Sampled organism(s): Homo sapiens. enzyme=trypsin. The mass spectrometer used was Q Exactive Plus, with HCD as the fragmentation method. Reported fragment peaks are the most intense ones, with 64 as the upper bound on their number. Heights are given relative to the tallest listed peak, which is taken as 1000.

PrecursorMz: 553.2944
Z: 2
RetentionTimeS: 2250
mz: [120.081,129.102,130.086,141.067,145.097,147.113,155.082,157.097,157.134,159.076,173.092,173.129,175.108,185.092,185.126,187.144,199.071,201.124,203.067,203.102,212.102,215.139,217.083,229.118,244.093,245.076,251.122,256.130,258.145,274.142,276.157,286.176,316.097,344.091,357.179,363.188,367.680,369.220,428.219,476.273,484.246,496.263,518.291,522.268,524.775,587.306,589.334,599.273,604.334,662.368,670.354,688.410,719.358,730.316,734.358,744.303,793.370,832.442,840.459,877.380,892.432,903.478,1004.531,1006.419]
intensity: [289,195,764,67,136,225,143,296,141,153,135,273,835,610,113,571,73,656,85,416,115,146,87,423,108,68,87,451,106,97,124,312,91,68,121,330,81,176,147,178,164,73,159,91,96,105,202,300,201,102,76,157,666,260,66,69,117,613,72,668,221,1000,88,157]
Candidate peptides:
1. TTALDQLSEK | 99%
PTMs: none
Calculated mass: 1104.5663 Da
Precursor mass error: +7.2 ppm
Explained intensity: 64%
Bond coverage: 9 of 9
From protein: Centromere protein F (CENPF, P49454)
Measured neutral mass: 1104.574 Da
Residues whose order the peaks leave open: none
Assigned peaks: 129.102 = y1-18, 130.086 = y1-17, 145.097 = int TA-28, 147.113 = y1, 155.082 = int TA-18, 173.092 = int TA, 173.129 = int LS-28, 175.108 = a2, 185.092 = b2-18, 199.071 = int SE-18, 201.124 = int LS, 203.102 = b2, 217.083 = int SE, 229.118 = int LD, 244.093 = int DQ, 256.130 = b3-18, 258.145 = y2-18, 274.142 = b3, 276.157 = y2, 286.176 = int TAL, 357.179 = int LDQ, 363.188 = y3, 369.220 = b4-18, 476.273 = y4, 484.246 = b5-18, 587.306 = y5-17, 604.334 = y5, 719.358 = y6, 832.442 = y7, 903.478 = y8, 1004.531 = y9